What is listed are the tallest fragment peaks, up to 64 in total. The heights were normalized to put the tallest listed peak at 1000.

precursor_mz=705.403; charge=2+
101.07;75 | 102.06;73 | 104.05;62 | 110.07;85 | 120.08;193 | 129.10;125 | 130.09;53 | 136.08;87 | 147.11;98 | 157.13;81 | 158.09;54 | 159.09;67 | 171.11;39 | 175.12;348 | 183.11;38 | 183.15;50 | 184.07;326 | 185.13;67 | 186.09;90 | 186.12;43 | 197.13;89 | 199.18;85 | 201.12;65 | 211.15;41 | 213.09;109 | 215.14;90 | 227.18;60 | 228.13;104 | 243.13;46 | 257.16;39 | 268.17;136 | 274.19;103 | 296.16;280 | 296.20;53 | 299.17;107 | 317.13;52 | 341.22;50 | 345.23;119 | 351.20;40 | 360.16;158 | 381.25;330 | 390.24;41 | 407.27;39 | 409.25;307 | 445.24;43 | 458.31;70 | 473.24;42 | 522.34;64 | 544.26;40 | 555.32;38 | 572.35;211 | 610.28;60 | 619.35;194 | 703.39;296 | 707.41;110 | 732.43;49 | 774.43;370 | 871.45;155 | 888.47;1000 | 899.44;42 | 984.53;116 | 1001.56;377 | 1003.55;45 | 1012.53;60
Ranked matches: {"(-17.03)-QLALLNAMNLAVR": "99%"}
PTMs: cyclisation to pyroglutamate on the N-terminus
Molecular formula: C62H108N18O17S
Calculated mass: 1408.7861 Da
Share of listed intensity explained: 70%
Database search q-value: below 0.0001
From protein: Coatomer subunit alpha (NCU10066, Q7S028)
Species: Neurospora crassa
Measured neutral mass: 1408.791 Da
Stretches of unproven order: Q1-A3
Fragment ions:
mz,ion
101.07,Imm-Q
104.05,Imm-M
157.13,int LA-CO
158.09,y1-NH3
171.11,int AV
175.12,y1
185.13,int LA
186.09,int NA
197.13,a2
199.18,int LL-CO
227.18,int LL
228.13,int LN
257.16,y2-NH3
268.17,a3
274.19,y2
296.16,b3
299.17,int LNA
317.13,int NAM
341.22,int LLN
345.23,y3
381.25,a4
409.25,b4
458.31,y4
555.32,y5-NH3
572.35,y5
619.35,b6-NH3
703.39,y6
707.41,b7
774.43,y7
871.45,y8-NH3
888.47,y8
984.53,y9-NH3
1001.56,y9

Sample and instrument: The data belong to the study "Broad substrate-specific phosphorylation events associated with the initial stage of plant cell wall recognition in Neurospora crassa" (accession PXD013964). Derived from Neurospora crassa. Sample conditions: strain: FGSC 2489; genotype: wild type; medium: Vogel's salts, pre-grown on 2% sucrose; treatment: cellobiose; dose: 0.5%; time: 2 minute. Proteins were cut into peptides with trypsin. Measurements were performed with Q Exactive as the instrument.